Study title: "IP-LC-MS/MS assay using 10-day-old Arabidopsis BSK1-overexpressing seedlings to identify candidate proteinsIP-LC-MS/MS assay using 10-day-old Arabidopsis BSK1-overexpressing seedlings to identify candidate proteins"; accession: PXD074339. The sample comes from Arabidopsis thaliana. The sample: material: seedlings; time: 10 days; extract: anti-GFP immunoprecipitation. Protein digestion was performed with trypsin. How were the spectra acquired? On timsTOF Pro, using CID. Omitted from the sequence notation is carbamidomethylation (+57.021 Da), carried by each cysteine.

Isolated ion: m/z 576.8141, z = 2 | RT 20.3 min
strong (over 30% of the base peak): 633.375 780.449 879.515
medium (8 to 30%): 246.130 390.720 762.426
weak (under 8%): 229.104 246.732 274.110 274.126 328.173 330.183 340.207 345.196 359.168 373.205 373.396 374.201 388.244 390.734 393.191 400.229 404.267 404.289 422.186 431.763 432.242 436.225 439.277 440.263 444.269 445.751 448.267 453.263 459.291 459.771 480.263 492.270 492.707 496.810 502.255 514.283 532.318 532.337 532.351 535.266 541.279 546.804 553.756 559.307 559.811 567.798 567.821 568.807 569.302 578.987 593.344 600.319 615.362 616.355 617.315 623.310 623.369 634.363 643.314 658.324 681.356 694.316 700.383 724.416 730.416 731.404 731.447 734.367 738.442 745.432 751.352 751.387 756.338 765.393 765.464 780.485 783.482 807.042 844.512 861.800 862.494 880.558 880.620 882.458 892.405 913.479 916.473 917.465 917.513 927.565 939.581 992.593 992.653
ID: CIVFTQTKR
How sure: 99%
Runners-up: none found
Chemical formula: C50H85N15O14S | Monoisotopic mass: 1151.6121 Da | Precursor error: +1.3 ppm | Intensity explained: 57% | Cleavages seen: 6 of 8 | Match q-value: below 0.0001 | Measured neutral mass: 1151.614 Da | Stretches of unproven order: T7-R9
Annotation: y3 = 404.267, y4 = 532.318, y5 = 633.375, y6 = 780.449, y6(2+) = 390.720, y7 = 879.515, y7(2+) = 440.263, y8 = 992.593, y8(2+) = 496.810, b2 = 274.126, y5-H2O = 615.362, y5-NH3 = 616.355, y6-H2O = 762.426, y7-NH3 = 862.494, b4-H2O = 502.255, a2 = 246.130, a3 = 345.196, precursor-H2O(2+) = 567.821